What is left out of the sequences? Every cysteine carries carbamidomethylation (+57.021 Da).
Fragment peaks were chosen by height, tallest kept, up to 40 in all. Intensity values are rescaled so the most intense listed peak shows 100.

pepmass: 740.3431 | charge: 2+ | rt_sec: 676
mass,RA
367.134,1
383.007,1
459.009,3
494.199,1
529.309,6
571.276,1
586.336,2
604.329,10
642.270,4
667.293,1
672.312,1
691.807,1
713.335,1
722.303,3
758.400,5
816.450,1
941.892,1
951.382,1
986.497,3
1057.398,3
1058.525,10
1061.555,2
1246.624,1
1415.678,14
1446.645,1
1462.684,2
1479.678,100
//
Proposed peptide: M[Oxidation]SSTALDNDPERK (confidence 90%)
PTMs: oxidation on M1; Calculated monoisotopic mass: 1478.6671 Da; Backbone bonds with an ion: 4 of 12; Measured neutral mass: 1478.672 Da; Residues the ladder does not order: M1-A5, L6-D7, N8-D9, P10-R12
Fragment ions:
1479.68  precursor
529.31  y4
986.50  y8
722.30  b7
951.38  b9
667.29  b12^2+
571.28  y10-NH3^2+
494.20  b5

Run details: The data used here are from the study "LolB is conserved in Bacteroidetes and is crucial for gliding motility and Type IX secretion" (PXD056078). The sample is from Flavobacterium johnsoniae. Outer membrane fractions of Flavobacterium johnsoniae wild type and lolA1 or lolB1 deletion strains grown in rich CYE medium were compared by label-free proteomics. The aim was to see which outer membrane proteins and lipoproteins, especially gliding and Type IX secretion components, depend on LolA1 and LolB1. Protease used: trypsin. The mass spectrometer was timsTOF Pro.